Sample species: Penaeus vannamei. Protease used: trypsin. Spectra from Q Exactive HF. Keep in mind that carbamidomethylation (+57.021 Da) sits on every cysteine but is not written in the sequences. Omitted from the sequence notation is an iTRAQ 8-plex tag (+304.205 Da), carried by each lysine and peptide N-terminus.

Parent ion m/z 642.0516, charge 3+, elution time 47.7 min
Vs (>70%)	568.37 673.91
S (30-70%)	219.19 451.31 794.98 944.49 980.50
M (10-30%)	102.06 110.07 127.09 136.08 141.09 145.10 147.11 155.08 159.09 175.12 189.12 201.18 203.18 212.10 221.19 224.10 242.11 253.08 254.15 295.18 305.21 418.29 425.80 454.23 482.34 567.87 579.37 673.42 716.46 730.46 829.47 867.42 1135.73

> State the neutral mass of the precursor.
1923.133 Da; that is (m/z − 1.00728) times 3.

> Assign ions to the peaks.
102.06 (E immonium); 189.12 (y_2); 425.80 (b_2^2+); 454.23 (int PNLE); 482.34 (b_3^2+); 568.37 (b_5^2+); 673.91 (b_7^2+); 730.46 (b_8^2+); 794.98 (b_9^2+); 1135.73 (b_5)

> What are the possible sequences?
#1 KLIGDPNLEFVA (high, 99%)

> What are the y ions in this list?
y2.

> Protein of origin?
GTP-binding nuclear protein (C7M84_021736, A0A3R7SGV1), residues 212 to 223; it is shared, with other genes numbering 1.